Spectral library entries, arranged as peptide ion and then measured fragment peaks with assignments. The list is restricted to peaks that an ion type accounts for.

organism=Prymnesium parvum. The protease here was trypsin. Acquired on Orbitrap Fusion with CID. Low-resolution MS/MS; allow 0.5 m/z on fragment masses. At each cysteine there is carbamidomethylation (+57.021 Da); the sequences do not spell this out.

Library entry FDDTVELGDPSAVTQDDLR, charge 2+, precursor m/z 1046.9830
646.31 (11) "y5", 747.39 (31) "y6", 802.40 (29) "b7-H2O", 846.51 (18) "y7", 917.43 (20) "y8", 992.48 (52) "b9", 993.42 (17) "b9+i", 1101.54 (100) "y10", 1102.59 (33) "y10+i", 1273.70 (85) "y12"
1274.52 (11) "y12+i", 1346.71 (19) "b13", 1386.74 (11) "y13", 1515.85 (18) "y14", 1516.82 (15) "y14+i"
Match confidence: very high

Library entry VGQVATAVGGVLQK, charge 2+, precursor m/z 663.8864
384.21 (11) "b4", 388.25 (18) "y3", 455.30 (15) "b5", 544.44 (31) "y5", 577.04 (10) "y12-H2O(2+)", 601.38 (56) "y6", 627.45 (13) "b7", 654.72 (100) "precursor-H2O(2+)", 700.55 (31) "y7", 726.43 (23) "b8"
765.45 (8) "b9-H2O", 771.48 (11) "y8", 783.39 (17) "b9", 872.47 (26) "y9", 939.57 (13) "b11", 943.59 (22) "y10", 1052.55 (11) "b12", 1180.65 (15) "b13"
Match confidence: very high

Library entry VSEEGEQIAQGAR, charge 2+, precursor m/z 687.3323
298.14 (9) "b3-H2O", 303.20 (57) "y3", 414.25 (9) "y4-NH3", 431.24 (58) "y4", 432.24 (22) "y4+i", 445.17 (19) "b4", 502.31 (100) "y5", 615.45 (37) "y6", 631.21 (11) "b6", 638.29 (10) "y12(2+)"
678.83 (35) "precursor-H2O(2+)", 743.43 (26) "y7", 854.48 (9) "y8-H2O or b8-H2O", 855.43 (16) "b8-NH3 or y8-NH3", 872.46 (27) "y8 or b8", 926.40 (9) "b9-NH3", 929.61 (17) "y9", 943.43 (13) "b9", 1054.47 (9) "b10-NH3", 1071.52 (21) "b10"
Match confidence: very high

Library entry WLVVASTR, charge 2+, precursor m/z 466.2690
272.25 (43) "a2", 300.19 (67) "b2", 363.21 (13) "y3", 399.24 (36) "b3", 434.22 (22) "y4", 456.78 (100) "precursor-H2O(2+)", 498.34 (11) "b4", 533.34 (55) "y5", 632.40 (92) "y6"
Match confidence: very high